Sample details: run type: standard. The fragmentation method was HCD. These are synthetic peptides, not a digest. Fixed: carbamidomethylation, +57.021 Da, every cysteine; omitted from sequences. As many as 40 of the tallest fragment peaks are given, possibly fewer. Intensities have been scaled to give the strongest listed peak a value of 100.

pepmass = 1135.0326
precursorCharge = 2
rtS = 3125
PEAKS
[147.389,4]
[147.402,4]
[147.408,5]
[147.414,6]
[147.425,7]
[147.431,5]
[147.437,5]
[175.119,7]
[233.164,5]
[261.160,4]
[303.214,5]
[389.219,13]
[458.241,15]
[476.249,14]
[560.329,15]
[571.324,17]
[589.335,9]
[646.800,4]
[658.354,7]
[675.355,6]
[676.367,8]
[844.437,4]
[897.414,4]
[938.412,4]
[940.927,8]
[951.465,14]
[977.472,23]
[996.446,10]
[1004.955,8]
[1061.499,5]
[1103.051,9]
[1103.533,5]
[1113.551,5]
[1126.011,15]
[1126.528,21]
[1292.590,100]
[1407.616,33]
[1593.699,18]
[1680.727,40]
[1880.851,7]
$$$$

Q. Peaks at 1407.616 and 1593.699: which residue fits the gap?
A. The step is 186.083; tryptophan (W) has residue mass 186.079 and matches it.

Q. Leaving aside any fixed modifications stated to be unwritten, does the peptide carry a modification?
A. None to report.

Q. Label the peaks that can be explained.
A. y1+ = 175.12, y2+ = 303.21, y4+ = 560.33, y5+ = 675.36, y7+ = 951.47, y10+ = 1292.59, y10++ = 646.80, y11+ = 1407.62, y12+ = 1593.70, y13+ = 1680.73, y14++ = 897.41, y15+ = 1880.85, y15++ = 940.93, y16++ = 1004.96, y17++ = 1061.50, b2+ = 261.16, b3+ = 389.22, b4+ = 476.25, b5+ = 589.34, b6+ = 676.37, b8+ = 977.47, y16-NH3++ = 996.45, b4-H2O+ = 458.24, b5-H2O+ = 571.32, b6-H2O+ = 658.35, b7-H2O+ = 844.44, a2+ = 233.16, prec-NH3++ = 1126.53

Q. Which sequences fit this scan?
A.
* FLQSISWDPEDFEDAWKR [almost certain, 99%]

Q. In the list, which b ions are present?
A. b2, b3, b4, b5, b6 and b8.

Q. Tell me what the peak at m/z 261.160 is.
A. At m/z 261.160: b2+, corresponding to the first 2 residues (FL), charge 1+.